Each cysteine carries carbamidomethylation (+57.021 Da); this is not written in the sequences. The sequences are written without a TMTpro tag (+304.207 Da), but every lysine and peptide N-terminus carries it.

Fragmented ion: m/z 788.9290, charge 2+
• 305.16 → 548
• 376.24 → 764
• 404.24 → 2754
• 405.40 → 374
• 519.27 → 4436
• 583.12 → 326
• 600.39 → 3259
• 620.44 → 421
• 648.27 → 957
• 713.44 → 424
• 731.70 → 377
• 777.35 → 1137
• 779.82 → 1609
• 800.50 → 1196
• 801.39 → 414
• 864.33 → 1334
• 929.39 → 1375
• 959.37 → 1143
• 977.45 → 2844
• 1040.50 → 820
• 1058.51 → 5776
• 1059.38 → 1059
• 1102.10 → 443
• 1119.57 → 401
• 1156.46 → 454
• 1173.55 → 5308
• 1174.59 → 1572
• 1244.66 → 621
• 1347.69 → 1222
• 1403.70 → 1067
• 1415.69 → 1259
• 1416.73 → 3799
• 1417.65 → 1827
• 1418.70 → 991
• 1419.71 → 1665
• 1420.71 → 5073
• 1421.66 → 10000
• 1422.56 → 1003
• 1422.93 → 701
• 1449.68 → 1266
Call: VDEESLPVASAR (prob. 99%)
Modified residues: only the fixed ones
Chemical formula: C61[13C]7H114N16[15N]2O24
Monoisotopic mass: 1575.8429 Da
Intensity explained: 55%
Bond coverage: 7 of 11
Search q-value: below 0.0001
Protein: Putative large multi-functional protein (KY5_0679, A0A291Q2I4)
Taxon: Streptomyces formicae
Order taken from the database: P7-A9, S10-R12
Peak assignments:
• 305.16 → 548 ?
• 376.24 → 764 a1
• 404.24 → 2754 b1 or y4
• 405.40 → 374 ?
• 519.27 → 4436 b2
• 583.12 → 326 ?
• 600.39 → 3259 y6
• 620.44 → 421 a3
• 648.27 → 957 b3
• 713.44 → 424 y7
• 731.70 → 377 ?
• 777.35 → 1137 b4
• 779.82 → 1609 prec-H2O++
• 800.50 → 1196 y8
• 801.39 → 414 y8 iso1
• 864.33 → 1334 b5
• 929.39 → 1375 y9
• 959.37 → 1143 b6-H2O
• 977.45 → 2844 b6
• 1040.50 → 820 y10-H2O
• 1058.51 → 5776 y10
• 1059.38 → 1059 y10 iso1
• 1102.10 → 443 ?
• 1119.57 → 401 ?
• 1156.46 → 454 y11-NH3
• 1173.55 → 5308 y11
• 1174.59 → 1572 y11 iso1
• 1244.66 → 621 b9
• 1347.69 → 1222 ?
• 1403.70 → 1067 ?
• 1415.69 → 1259 ?
• 1416.73 → 3799 ?
• 1417.65 → 1827 ?
• 1418.70 → 991 ?
• 1419.71 → 1665 ?
• 1420.71 → 5073 ?
• 1421.66 → 10000 ?
• 1422.56 → 1003 ?
• 1422.93 → 701 ?
• 1449.68 → 1266 ?

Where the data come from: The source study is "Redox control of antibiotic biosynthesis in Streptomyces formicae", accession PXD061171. The sample was taken from Streptomyces formicae. The protease used was trypsin. Instrument: Orbitrap Eclipse, CID. Low-resolution MS/MS; allow 0.5 m/z on fragment masses.